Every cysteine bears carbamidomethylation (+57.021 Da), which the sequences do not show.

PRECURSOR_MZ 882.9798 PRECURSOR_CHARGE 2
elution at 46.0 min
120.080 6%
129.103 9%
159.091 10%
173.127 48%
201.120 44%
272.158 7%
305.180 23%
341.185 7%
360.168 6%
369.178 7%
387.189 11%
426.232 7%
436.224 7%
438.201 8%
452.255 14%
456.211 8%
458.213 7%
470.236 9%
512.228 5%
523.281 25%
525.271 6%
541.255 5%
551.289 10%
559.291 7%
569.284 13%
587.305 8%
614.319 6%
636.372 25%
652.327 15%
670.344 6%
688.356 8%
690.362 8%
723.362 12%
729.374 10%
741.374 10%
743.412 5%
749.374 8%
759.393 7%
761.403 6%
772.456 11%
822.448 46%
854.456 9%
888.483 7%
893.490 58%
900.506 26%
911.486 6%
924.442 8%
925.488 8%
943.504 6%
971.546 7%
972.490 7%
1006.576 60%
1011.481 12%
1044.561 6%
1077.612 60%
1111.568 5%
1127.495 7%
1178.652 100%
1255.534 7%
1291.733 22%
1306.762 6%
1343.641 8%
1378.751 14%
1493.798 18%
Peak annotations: 305.180 is y(3) | 452.255 is y(4) | 523.281 is y(5) | 636.372 is y(6) | 822.448 is y(7) | 893.490 is y(8) | 1006.576 is y(9) | 1077.612 is y(10) | 1178.652 is y(11) | 1291.733 is y(12) | 1378.751 is y(13) | 1493.798 is y(14) | 201.120 is b(2) | 272.158 is b(3) | 387.189 is b(4) | 587.305 is b(6) | 688.356 is b(7) | 759.393 is b(8) | 943.504 is b(10) | 129.103 is y(1)-H2O | 369.178 is b(4)-H2O | 456.211 is b(5)-H2O | 569.284 is b(6)-H2O | 670.344 is b(7)-H2O | 741.374 is b(8)-H2O | 854.456 is b(9)-H2O | 925.488 is b(10)-H2O | 1111.568 is b(11)-H2O | 173.127 is a(2) | 120.080 is imm(F) | 159.091 is imm(W)
Ranked matches:
#1 TVADSLTALAWIAFTGK (99%)
Molecular formula: C82H129N19O24 | Monoisotopic mass: 1763.9458 Da | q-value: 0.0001 | Residues whose order the peaks leave open: T1-V2, T15-K17

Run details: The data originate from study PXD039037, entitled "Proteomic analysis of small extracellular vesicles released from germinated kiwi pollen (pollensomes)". Species sampled: Actinidia chinensis. The sample: material: extracellular vesicles from pollen; treatment: germinated pollen; medium: germination medium (10% sucrose, boric acid, calcium nitrate). Digestion of the proteins employed trypsin. Spectra from TripleTOF 6600.